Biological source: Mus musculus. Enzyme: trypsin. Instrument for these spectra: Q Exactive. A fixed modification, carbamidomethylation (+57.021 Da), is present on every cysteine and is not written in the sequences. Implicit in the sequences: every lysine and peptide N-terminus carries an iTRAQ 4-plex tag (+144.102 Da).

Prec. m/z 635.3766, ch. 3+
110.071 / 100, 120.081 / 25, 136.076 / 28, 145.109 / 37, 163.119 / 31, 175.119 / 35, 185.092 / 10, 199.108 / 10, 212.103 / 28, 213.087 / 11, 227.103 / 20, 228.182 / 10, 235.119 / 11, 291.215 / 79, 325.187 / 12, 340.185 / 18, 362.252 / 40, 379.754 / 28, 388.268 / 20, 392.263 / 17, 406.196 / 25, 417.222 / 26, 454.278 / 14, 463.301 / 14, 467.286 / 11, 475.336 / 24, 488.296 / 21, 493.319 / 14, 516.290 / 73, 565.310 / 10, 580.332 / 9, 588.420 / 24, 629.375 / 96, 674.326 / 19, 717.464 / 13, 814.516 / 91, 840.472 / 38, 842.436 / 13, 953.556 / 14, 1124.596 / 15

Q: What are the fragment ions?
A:
y1 +K: 291.215
y2 +A: 362.252
y3 +L: 475.336
y4 +L: 588.420
y5 +E: 717.464
y6 +P: 814.516
b4: 417.222
b5 +V: 516.290
b6 +L: 629.375
b8 +PN: 840.472
b9 +I: 953.556
y7-H2O(2+): 467.286
a5: 488.296
PE-CO internal: 199.108
PN internal: 212.103
PE internal: 227.103
HP internal: 235.119
LPN internal: 325.187
PEL internal: 340.185
immonium H: 110.071
whole tag: 145.109

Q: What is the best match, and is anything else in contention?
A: ASGGVLPNIHPELLAK
Certainty: 0.99
Other possibilities: none

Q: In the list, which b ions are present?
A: b4, b5, b6, b8 and b9.

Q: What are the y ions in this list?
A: y1, y2, y3, y4, y5 and y6.